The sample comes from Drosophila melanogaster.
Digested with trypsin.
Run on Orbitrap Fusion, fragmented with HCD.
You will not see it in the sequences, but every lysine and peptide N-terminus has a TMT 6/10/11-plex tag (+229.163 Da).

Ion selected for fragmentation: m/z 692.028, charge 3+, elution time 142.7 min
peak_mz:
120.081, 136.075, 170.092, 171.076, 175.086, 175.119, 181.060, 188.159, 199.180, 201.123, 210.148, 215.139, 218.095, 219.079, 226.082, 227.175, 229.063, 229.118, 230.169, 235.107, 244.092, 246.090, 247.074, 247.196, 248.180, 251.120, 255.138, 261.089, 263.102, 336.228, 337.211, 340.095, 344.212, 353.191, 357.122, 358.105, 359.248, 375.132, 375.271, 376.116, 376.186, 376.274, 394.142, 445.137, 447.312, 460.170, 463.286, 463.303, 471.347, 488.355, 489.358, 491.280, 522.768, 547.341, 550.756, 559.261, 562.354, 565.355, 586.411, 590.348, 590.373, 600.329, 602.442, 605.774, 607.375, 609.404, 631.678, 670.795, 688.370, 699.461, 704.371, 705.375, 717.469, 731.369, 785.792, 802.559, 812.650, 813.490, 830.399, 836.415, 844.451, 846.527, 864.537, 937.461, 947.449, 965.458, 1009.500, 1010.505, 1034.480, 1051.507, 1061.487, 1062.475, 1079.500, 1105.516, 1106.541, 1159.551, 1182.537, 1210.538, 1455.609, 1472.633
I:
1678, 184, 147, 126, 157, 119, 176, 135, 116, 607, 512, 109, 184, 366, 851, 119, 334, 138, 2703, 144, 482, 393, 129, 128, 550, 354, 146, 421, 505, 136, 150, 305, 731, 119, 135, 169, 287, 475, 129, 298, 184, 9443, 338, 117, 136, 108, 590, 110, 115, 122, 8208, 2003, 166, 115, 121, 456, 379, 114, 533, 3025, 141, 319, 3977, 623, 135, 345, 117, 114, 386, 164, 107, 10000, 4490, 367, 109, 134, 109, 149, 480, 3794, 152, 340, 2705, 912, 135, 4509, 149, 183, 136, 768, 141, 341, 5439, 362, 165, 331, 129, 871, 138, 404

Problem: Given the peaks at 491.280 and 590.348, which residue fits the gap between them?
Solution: Peak-to-peak difference 99.068; matches valine (V), residue mass 99.068.

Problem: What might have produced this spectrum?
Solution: NFVDMENMFDLLK
Confidence: 99%

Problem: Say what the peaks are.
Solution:
| m/z | ion |
|---|---|
| 705.38 | b4 |
| 376.27 | y1 |
| 489.36 | y2 |
| 1079.50 | b7 |
| 965.46 | b6 |
| 717.47 | y4 |
| 602.44 | y3 |
| 836.42 | b5 |
| 590.35 | b3 |
| 864.54 | y5 |
| 230.17 | whole tag |
| 491.28 | b2 |
| 120.08 | Imm-F |
| 937.46 | a6 |
| 1210.54 | b8 |
| 226.08 | int EN-18 |
| 1051.51 | a7 |
| 344.21 | b1 |
| 201.12 | int DL-28 |
| 463.29 | a2 |
| 263.10 | int FD |
| 244.09 | int EN |
| 375.13 | int MEN |
| 261.09 | int ME |
| 1472.63 | b10 |
| 246.09 | int NM |
| 562.35 | a3 |
| 219.08 | int DM-28 |
| 1062.48 | b7-17 |
| 846.53 | y5-18 |
| 394.14 | int MFD |
| 376.12 | int DME |
| 359.25 | y1-17 |
| 376.19 | int FDL |
| 218.10 | int NM-28 |
| 358.11 | int DME-18 |
| 699.46 | y4-18 |
| 235.11 | int FD-28 |
| 1061.49 | b7-18 |
| 229.12 | int DL |
| 1455.61 | b10-17 |
| 357.12 | int MEN-18 |
| 947.45 | b6-18 |
| 247.07 | int DM |
| 1182.54 | a8 |
| 227.18 | int LL |
| 199.18 | int LL-28 |
| 471.35 | y2-18 |

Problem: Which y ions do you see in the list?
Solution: y1, y2, y3, y4 and y5.

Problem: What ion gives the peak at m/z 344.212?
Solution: Peak m/z 344.212 -> b1: the first residue (N), charge 1+.

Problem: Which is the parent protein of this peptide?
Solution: ATP-binding cassette sub-family B member 6 (Hmt-1, Q9VF20), residues 543 to 555.